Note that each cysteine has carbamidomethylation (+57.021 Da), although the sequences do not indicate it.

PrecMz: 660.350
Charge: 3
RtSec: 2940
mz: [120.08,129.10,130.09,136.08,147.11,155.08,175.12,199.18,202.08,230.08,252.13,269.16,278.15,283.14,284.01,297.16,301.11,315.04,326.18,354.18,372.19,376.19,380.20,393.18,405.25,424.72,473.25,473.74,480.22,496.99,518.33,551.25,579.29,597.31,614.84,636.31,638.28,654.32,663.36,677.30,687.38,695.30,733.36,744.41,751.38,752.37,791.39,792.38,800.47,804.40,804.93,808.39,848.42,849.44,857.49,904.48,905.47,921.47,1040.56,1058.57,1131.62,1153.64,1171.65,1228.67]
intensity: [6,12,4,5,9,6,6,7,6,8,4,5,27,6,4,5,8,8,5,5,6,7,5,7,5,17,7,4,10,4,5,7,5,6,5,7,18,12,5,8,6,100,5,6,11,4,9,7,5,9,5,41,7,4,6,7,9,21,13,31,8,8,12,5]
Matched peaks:
y1: 147.11
y2: 278.15
y3: 393.18
y4: 480.22
y5: 551.25
y6: 638.28
y7: 695.30
y8: 808.39
y9: 921.47
y11: 1131.62
y12: 1228.67
y12(2+): 614.84
y13(2+): 663.36
b3: 202.08
b5: 372.19
b9: 654.32
b10: 751.38
b11: 848.42
b13: 1058.57
b14: 1171.65
y1-18: 129.10
y1-17: 130.09
y7-18: 677.30
b4-18: 297.16
b5-18: 354.18
b8-18: 579.29
b9-18: 636.31
b10-18: 733.36
b13-18: 1040.56
b14-18: 1153.64
int(GP): 155.08
int(GPP): 252.13
int(GPGA): 283.14
int(PGAGP): 380.20
int(PPPL): 405.25
int(PPPLL): 518.33
Leading candidate: GGSLGPGAGPPPLLLGSASDMK
Estimated confidence: secure, 99%
Chemical formula: C86H143N23O28S
Monoisotopic mass: 1978.0194 Da
Share of listed intensity explained: 71%
Bonds covered: 14 of 21
Protein match: Protein FAM43A (FAM43A, Q8N2R8)
Residues: 329-350

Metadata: The origin of the sample is Homo sapiens. Fragment ions were generated by HCD.